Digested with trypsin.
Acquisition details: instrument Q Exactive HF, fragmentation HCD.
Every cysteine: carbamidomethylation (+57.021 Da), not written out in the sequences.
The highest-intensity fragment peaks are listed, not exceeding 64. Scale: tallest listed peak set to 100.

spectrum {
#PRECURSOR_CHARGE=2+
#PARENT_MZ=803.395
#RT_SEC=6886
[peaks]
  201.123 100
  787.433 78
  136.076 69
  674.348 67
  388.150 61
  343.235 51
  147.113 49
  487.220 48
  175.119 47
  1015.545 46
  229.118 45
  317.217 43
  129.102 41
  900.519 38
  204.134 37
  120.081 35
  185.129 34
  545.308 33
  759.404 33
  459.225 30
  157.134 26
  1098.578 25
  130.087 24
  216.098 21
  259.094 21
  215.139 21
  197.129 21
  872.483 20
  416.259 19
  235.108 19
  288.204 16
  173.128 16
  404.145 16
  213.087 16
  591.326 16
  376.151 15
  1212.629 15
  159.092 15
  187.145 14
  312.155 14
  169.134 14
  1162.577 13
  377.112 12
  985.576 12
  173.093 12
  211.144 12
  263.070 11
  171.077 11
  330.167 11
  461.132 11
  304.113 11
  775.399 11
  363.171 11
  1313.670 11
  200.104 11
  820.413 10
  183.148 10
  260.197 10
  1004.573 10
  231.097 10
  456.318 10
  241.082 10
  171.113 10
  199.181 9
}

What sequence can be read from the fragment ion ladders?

Precursor m/z 803.395 at 2+ works out to 1604.775 Da neutral mass.

Starting from water plus a proton (19.018), the y series reads from the C-terminus:
y1 175.119: +156.101 = R
y2 288.204: +113.085 = L/I
y3 416.259: +128.055 = Q
y4 545.308: +129.049 = E
y5 674.348: +129.040 = E
y6 787.433: +113.085 = L/I
y7 900.519: +113.086 = L/I
y8 1015.545: +115.026 = D
y9 1162.577: +147.032 = M(+15.99)
The whole peptide (MH+) lies 443.21 above the last y ion, matching a stretch of undetermined residues

b ladder from the N-terminus, baseline proton = 1.007:
b2 229.118: +228.111 = possibly D + L/I, or E + V, or M + P
b3 330.167: +101.049 = T

Joining the ladders at b 330.167 and y 1162.577: 114.05 = N

Putting the steps together: [228.111]TNM[+15.9949]DLLEEQLR. This is not a full sequence. Read L as L or I.

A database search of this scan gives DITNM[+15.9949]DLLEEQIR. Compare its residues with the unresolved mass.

228.111 Da is DI, whose residues add up to 228.111.
Its calculated mass is 1604.772 Da, and the precursor gives 1604.775.

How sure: very high, 99%
Labelled peaks: [(175.119, "y1+"), (201.123, "a2+"), (229.118, "b2+"), (288.204, "y2+"), (312.155, "b3-H2O+"), (330.167, "b3+"), (377.112, "NM[+15.9949]D internal"), (416.259, "y3+"), (545.308, "y4+"), (674.348, "y5+"), (787.433, "y6+"), (900.519, "y7+"), (1015.545, "y8+"), (1098.578, "y9-CH4SO+"), (1162.577, "y9+"), (1212.629, "y10-CH4SO+"), (1313.670, "y11-CH4SO+")]